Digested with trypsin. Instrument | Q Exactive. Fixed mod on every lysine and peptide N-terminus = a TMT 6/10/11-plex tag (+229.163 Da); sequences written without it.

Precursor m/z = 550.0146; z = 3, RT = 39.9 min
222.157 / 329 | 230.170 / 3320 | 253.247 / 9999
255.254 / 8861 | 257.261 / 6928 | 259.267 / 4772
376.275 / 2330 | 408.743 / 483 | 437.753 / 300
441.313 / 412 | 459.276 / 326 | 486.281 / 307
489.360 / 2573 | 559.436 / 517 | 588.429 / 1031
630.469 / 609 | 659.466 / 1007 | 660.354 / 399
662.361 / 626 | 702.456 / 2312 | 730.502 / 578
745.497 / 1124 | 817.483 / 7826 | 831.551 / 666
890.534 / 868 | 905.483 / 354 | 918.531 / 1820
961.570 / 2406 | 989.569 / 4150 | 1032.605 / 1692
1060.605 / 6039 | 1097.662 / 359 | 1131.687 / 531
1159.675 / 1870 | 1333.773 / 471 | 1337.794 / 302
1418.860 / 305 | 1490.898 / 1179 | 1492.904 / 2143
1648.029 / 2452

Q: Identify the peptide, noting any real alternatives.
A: KDDTAAVLK
Chance of being right: 0.99
Other candidates: -

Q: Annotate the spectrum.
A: 817.483 -> b3; 1060.605 -> b6; 989.569 -> b5; 230.170 -> tag ion; 489.360 -> y2; 1648.029 -> parent; 961.570 -> a5; 376.275 -> y1; 702.456 -> b2; 1159.675 -> b7; 918.531 -> b4; 1032.605 -> a6; 588.429 -> y3; 659.466 -> y4; 890.534 -> a4; 831.551 -> y6; 730.502 -> y5; 559.436 -> a1; 486.281 -> b5-H2O^2

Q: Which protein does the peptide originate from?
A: adenylate kinase (KIW84_042018, A0A9D5AS10, Pisum sativum), residues 190 to 198.

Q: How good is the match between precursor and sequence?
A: Taking 550.0131 as the calculated m/z, the error equals +2.7 ppm.

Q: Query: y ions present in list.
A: y1, y2, y3, y4, y5 and y6.

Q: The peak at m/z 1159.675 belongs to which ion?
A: The ion b7 gives the peak at m/z 1159.675; it corresponds to the first 7 residues (KDDTAAV), charge 1+.